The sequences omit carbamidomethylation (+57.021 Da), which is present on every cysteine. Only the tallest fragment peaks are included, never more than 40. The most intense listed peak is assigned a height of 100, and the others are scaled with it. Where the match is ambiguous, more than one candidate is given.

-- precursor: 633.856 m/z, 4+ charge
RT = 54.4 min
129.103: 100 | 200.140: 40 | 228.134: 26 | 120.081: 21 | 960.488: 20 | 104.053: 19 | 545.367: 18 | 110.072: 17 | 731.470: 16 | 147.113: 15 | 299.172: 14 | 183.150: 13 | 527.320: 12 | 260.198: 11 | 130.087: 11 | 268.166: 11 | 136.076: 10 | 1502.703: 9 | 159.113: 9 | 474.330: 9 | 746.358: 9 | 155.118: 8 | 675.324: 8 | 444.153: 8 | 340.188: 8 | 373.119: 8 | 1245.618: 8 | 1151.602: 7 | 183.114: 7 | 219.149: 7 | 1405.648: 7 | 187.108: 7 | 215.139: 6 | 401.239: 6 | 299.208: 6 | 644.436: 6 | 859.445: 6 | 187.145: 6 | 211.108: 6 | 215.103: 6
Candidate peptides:
* AKVDLPIEVHTHATTGMSVATLIK | 0.90
PTMs: none | Chemical formula: C112H190N30O34S | Calculated mass: 2531.3781 Da | Backbone bonds with an ion: 10 of 23 | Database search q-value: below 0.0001 | Stretches of unproven order: A1-K2, D4-L5, P6-M17
Assigned peaks:
129.103 → y1-H2O
200.140 → b2
104.053 → immonium M
545.367 → y5
110.072 → immonium H
731.470 → y7
147.113 → y1
527.320 → b5
260.198 → y2
130.087 → y1-NH3
474.330 → y4
340.188 → internal-PIE
183.114 → b2-NH3
299.208 → b3
644.436 → y6
187.145 → y3++

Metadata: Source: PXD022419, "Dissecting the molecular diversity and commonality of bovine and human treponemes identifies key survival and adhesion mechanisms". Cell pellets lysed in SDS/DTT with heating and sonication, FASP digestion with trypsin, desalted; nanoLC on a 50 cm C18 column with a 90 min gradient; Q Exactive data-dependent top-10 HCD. The sample: material: cell pellet. Protease used: trypsin. Run on Q Exactive.